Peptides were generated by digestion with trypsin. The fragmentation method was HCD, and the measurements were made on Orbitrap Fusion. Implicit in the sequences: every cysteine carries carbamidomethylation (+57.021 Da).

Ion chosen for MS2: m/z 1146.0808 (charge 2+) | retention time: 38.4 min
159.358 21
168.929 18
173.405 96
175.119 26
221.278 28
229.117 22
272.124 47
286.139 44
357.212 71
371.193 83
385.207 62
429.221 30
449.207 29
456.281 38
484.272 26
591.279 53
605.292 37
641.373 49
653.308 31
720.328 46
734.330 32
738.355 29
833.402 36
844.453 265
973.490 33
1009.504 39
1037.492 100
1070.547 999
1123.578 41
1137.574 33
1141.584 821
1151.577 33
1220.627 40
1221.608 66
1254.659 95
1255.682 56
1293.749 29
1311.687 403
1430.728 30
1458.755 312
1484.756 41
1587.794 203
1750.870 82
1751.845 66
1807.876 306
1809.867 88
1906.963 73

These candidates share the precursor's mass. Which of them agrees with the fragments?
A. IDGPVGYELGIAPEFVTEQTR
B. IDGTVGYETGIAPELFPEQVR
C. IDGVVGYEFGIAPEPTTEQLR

Answer C: IDGVVGYEFGIAPEPTTEQLR. Matched ions (b and y): 5 for A, 3 for B and 19 for C.

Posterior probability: 99%
Ions assigned: y1+ at 175.12 | b2+ at 229.12 | internal DGV at 272.12 | b3+ at 286.14 | a4+ at 357.21 | internal EQL at 371.19 | b4+ at 385.21 | a5+ at 456.28 | b5+ at 484.27 | b8+ at 833.40 | y7+ at 844.45 | y8+ at 973.49 | b10+ at 1037.49 | y9+ at 1070.55 | y10-H2O+ at 1123.58 | prec-NH3++ at 1137.57 | y10+ at 1141.58 | b12+ at 1221.61 | y11+ at 1254.66 | y12+ at 1311.69 | y13+ at 1458.76 | y14+ at 1587.79 | y15+ at 1750.87 | y16+ at 1807.88 | y17+ at 1906.96